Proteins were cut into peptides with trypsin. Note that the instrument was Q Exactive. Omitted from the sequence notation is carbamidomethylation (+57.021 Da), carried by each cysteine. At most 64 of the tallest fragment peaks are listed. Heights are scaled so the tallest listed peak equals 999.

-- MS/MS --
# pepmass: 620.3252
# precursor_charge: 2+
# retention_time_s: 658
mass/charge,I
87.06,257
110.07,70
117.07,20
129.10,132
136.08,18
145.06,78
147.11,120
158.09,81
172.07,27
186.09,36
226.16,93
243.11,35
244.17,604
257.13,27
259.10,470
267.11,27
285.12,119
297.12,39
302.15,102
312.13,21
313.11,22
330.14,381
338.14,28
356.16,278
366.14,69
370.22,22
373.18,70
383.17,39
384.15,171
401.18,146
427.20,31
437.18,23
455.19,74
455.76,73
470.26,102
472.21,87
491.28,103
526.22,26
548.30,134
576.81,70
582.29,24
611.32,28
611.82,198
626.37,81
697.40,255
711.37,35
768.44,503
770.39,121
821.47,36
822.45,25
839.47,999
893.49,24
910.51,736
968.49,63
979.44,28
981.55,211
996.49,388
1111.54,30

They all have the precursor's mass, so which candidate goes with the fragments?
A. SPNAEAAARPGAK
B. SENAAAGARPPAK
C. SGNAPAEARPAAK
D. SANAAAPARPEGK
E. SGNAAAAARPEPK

SGNAAAAARPEPK, candidate E.

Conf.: high
Assignments: 147.11 = y1 | 244.17 = y2 | 470.26 = y4 | 626.37 = y5 | 697.40 = y6 | 768.44 = y7 | 839.47 = y8 | 910.51 = y9 | 455.76 = y9(2+) | 981.55 = y10 | 491.28 = y10(2+) | 548.30 = y11(2+) | 576.81 = y12(2+) | 145.06 = b2 | 259.10 = b3 | 330.14 = b4 | 401.18 = b5 | 472.21 = b6 | 770.39 = b9 | 996.49 = b11 | 129.10 = y1-H2O | 226.16 = y2-H2O | 822.45 = y8-NH3 | 893.49 = y9-NH3 | 312.13 = b4-H2O | 313.11 = b4-NH3 | 383.17 = b5-H2O | 384.15 = b5-NH3 | 455.19 = b6-NH3 | 526.22 = b7-NH3 | 117.07 = a2 | 302.15 = a4 | 373.18 = a5 | 968.49 = a11 | 611.32 = precursor-H2O(2+) | 611.82 = precursor-NH3(2+) | 158.09 = int(NA-CO) | 172.07 = int(GN) | 186.09 = int(NA) | 243.11 = int(GNA) | 257.13 = int(NAA) | 370.22 = int(AAAR) | 87.06 = immonium N